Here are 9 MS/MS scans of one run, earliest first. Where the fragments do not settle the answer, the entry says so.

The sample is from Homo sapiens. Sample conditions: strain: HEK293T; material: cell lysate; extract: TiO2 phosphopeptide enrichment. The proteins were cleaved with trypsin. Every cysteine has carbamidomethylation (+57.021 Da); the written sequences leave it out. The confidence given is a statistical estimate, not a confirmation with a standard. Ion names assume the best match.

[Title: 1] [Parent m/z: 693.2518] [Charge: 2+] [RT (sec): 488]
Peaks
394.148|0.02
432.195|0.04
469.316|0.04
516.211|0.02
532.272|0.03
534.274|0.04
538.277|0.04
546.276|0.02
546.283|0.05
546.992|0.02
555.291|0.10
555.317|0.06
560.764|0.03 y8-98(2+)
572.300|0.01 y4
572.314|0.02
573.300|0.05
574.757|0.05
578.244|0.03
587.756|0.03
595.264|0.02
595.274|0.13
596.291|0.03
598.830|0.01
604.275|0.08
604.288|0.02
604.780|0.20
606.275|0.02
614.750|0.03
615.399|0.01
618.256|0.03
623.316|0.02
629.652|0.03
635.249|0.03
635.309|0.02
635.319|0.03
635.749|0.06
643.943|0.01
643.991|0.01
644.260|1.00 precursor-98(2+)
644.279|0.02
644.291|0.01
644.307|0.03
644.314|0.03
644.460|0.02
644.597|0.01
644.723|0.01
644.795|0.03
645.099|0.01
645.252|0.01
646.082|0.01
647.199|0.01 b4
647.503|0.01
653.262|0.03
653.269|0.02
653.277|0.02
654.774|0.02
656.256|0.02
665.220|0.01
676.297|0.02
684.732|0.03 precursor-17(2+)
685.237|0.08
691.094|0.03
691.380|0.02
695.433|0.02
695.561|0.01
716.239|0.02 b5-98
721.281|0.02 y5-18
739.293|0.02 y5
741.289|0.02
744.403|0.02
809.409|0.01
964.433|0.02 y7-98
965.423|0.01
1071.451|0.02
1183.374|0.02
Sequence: S[+79.9663]RS[+79.9663]RS[+79.9663]PHYR
Confidence: 55%
Competing matches: S[+79.9663]RS[+79.9663]RSPHY[+79.9663]R (5%); other (40%)

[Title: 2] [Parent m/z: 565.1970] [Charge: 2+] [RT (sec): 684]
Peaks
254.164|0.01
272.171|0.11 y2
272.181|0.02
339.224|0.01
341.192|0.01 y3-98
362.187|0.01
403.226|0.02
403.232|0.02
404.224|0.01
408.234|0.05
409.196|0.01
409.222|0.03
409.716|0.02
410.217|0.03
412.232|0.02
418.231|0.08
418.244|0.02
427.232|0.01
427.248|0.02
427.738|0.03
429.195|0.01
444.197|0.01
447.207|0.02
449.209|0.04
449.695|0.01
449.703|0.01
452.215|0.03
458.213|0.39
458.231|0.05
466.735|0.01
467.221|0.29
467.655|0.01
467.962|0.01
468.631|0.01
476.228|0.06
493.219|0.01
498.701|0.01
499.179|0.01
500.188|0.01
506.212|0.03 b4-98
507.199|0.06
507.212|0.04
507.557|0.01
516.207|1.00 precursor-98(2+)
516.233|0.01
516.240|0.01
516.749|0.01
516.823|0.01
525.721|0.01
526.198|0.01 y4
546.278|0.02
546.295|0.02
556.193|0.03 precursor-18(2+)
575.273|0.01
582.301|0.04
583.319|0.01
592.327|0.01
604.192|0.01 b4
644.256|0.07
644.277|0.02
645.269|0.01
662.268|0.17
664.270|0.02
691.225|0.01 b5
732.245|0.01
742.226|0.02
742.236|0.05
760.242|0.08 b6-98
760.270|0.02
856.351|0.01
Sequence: S[+79.9663]RS[+79.9663]LSS[+79.9663]PR
Confidence: 25%
Competing matches: other (75%)

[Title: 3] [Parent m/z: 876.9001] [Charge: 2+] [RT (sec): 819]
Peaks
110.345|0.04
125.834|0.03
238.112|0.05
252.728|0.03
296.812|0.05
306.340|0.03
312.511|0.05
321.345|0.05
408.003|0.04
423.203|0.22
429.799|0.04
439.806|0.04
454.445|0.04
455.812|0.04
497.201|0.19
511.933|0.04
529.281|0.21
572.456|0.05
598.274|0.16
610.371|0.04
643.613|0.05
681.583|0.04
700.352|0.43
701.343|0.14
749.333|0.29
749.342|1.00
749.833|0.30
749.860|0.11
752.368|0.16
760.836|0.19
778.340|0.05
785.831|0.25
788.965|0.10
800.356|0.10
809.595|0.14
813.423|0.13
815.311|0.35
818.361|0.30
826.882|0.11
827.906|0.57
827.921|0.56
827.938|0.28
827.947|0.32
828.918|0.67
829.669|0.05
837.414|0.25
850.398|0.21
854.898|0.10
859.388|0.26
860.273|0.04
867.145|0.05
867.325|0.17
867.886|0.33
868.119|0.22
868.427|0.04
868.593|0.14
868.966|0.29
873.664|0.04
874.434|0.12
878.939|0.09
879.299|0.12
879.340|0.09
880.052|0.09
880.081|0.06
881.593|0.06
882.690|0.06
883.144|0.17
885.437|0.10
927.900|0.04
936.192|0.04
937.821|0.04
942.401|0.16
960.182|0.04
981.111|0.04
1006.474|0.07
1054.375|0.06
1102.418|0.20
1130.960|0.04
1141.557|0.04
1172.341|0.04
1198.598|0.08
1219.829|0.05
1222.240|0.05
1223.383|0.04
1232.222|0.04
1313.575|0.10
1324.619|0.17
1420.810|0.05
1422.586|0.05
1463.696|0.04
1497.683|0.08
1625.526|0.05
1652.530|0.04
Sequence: unassigned

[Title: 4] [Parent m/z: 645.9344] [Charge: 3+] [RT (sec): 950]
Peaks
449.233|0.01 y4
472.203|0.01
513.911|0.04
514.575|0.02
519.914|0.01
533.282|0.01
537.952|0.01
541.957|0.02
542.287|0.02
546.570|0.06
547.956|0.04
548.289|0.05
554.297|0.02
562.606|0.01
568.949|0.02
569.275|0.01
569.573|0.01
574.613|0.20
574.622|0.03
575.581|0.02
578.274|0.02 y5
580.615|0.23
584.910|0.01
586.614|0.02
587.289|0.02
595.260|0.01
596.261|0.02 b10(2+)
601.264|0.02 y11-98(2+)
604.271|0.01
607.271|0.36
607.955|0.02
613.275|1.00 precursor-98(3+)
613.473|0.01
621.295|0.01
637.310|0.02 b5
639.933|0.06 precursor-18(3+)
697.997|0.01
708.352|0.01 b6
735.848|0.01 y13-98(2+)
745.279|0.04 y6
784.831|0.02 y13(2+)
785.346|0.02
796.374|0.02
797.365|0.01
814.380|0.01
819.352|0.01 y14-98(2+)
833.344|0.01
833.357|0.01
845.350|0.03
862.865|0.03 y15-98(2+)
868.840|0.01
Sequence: LSS[+79.9663]LRAS[+79.9663]TSKS[+79.9663]ESSQK
Confidence: 20%
Competing matches: LSS[+79.9663]LRASTS[+79.9663]KS[+79.9663]ESSQK (20%); LSS[+79.9663]LRAST[+79.9663]SKS[+79.9663]ESSQK (10%); other (50%)

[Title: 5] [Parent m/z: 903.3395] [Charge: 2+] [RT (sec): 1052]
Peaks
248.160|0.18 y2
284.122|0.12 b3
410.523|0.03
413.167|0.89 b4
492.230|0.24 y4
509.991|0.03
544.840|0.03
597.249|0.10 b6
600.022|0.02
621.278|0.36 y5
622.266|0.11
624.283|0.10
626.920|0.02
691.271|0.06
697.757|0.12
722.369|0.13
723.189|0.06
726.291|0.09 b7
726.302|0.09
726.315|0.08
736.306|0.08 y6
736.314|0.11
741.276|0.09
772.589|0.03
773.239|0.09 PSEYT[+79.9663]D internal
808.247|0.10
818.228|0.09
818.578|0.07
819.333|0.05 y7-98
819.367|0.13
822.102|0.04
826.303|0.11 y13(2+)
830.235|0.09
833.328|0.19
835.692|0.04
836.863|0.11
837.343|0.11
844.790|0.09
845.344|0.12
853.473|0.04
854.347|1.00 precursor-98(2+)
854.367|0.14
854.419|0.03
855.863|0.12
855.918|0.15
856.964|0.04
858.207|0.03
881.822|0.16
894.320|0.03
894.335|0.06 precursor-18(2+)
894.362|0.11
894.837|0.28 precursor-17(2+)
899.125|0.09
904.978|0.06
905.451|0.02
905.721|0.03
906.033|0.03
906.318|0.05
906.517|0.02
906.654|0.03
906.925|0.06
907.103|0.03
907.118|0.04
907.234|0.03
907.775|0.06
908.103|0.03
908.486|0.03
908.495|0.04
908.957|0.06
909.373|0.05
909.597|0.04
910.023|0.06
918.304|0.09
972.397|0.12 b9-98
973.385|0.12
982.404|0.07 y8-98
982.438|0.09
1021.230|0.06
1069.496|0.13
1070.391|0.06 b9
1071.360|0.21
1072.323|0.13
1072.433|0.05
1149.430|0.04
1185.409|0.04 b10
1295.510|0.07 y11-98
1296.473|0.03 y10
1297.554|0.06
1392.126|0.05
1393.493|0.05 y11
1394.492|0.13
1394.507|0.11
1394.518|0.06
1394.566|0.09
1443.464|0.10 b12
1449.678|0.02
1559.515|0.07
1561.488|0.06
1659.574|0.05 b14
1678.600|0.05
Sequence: PGEEPSEYT[+79.9663]DEEDTK
Confidence: 55%
Competing matches: PGEEPS[+79.9663]EYTDEEDTK (25%); PGEEPSEY[+79.9663]TDEEDTK (15%)

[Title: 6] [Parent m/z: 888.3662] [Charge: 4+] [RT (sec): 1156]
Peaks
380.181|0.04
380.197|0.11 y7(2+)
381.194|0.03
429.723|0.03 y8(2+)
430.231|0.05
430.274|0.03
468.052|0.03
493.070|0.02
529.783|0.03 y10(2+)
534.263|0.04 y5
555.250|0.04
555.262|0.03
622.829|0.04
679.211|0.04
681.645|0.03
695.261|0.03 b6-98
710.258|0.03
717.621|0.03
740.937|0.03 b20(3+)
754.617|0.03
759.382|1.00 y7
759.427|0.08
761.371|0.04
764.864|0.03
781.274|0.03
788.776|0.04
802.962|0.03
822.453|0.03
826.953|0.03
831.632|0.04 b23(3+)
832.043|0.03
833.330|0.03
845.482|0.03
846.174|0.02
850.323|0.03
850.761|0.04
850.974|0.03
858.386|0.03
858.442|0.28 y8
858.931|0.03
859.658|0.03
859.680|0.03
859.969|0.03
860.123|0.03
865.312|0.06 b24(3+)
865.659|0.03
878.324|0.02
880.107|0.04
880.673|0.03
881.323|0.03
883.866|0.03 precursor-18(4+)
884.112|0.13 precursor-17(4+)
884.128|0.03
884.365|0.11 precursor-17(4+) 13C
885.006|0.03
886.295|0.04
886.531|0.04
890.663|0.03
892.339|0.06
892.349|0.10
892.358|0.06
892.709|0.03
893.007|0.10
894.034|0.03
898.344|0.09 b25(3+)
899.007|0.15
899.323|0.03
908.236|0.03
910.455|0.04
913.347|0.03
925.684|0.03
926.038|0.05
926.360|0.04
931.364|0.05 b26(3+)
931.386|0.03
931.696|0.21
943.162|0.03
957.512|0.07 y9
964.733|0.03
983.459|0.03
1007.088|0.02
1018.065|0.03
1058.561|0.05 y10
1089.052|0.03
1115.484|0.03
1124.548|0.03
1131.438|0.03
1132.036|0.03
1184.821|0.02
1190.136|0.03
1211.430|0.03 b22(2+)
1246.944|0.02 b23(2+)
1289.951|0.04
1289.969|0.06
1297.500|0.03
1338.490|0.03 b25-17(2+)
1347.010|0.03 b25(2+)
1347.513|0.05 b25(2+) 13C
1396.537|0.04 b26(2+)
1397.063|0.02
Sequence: S[+79.9663]SSQRS[+79.9663]PS[+79.9663]PGPNHTSNSSNASNATVVPQNSSAR
Confidence: 15%
Competing matches: SS[+79.9663]SQRS[+79.9663]PS[+79.9663]PGPNHTSNSSNASNATVVPQNSSAR (5%); SSSQRS[+79.9663]PS[+79.9663]PGPNHTS[+79.9663]NSSNASNATVVPQNSSAR (5%); S[+79.9663]SSQRS[+79.9663]PSPGPNHTSNSSNAS[+79.9663]NATVVPQNSSAR (5%); other (70%)

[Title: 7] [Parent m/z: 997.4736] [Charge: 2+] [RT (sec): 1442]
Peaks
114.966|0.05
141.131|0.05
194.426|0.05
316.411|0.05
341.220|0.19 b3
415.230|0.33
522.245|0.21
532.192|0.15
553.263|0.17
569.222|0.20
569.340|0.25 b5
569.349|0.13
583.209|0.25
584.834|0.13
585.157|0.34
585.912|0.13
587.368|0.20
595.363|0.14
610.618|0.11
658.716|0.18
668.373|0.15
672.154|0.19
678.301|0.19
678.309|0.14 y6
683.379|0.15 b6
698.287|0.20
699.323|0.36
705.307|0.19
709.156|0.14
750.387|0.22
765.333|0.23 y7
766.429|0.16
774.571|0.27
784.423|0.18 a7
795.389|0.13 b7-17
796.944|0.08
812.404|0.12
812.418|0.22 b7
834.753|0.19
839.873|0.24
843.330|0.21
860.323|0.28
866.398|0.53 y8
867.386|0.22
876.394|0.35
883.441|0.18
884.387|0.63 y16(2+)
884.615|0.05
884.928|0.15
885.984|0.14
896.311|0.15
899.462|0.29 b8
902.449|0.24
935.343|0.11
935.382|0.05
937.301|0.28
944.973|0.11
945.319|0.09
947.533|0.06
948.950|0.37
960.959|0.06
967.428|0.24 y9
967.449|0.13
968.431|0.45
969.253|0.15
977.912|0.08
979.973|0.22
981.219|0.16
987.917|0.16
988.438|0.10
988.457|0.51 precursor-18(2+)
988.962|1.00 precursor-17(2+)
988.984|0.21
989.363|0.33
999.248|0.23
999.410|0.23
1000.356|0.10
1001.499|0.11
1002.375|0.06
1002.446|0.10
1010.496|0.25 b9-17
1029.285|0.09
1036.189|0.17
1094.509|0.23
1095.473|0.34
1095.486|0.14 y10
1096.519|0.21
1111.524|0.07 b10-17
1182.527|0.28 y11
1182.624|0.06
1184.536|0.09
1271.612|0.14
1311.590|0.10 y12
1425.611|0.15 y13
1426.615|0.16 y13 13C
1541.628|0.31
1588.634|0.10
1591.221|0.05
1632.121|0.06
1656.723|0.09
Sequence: IINLDNESQTTSSSNNEK
Confidence: 99%
Formula: C79H132N24O36
Order taken from the database: L4-D5, S13-K18

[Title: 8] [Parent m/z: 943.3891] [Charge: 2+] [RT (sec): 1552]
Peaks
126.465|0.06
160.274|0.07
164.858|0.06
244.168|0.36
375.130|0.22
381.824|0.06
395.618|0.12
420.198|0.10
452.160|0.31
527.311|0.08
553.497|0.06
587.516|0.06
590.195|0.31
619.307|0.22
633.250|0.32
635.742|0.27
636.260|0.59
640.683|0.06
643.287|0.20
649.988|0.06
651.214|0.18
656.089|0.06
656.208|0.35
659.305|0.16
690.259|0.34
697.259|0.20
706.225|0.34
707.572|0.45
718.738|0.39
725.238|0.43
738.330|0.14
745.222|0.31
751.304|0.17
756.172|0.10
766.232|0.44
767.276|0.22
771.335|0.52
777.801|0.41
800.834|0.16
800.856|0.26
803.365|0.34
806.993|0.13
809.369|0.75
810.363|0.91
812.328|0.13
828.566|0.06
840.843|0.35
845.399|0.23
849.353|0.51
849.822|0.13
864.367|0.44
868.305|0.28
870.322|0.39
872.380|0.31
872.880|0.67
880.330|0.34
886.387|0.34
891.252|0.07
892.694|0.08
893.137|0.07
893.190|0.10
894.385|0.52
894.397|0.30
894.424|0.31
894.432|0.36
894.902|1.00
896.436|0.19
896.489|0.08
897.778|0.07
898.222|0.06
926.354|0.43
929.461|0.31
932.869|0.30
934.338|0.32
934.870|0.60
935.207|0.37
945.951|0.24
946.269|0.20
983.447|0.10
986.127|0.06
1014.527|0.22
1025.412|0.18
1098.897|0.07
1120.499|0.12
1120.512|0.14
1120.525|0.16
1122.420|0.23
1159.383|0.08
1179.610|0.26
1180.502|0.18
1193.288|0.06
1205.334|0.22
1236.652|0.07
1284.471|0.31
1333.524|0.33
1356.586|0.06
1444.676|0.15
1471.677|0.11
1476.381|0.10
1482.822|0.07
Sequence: no confident match

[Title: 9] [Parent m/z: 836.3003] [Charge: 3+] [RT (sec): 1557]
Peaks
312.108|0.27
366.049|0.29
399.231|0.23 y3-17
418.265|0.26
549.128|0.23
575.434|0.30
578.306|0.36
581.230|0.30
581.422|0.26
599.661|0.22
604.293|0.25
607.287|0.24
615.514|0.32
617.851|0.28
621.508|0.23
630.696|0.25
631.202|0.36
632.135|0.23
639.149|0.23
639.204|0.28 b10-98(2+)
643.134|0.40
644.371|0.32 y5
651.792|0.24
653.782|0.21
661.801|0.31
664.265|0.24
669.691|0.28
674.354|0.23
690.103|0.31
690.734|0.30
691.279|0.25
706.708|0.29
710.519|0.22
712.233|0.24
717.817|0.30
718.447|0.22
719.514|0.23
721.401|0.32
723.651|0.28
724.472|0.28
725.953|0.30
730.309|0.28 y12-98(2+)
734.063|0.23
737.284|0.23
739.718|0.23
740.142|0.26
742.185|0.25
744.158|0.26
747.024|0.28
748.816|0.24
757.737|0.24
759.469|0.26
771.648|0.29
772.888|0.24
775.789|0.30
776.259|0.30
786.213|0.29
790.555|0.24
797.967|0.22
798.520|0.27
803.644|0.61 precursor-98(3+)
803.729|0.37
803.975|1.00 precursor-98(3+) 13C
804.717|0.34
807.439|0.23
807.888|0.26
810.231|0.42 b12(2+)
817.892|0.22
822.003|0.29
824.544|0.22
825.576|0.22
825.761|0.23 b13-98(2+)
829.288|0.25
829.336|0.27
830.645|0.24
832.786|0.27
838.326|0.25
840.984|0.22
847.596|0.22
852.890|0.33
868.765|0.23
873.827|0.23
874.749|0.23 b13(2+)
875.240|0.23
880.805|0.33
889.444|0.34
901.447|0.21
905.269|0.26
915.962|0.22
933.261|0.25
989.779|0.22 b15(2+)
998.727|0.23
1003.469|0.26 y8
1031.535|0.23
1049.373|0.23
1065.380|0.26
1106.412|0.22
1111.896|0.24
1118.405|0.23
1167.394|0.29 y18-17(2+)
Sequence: RKTS[+79.9663]S[+79.9663]DDES[+79.9663]EEDEDDLLQR
Confidence: 20%
Competing matches: RKT[+79.9663]SS[+79.9663]DDES[+79.9663]EEDEDDLLQR (10%); RKT[+79.9663]S[+79.9663]SDDES[+79.9663]EEDEDDLLQR (10%); other (60%)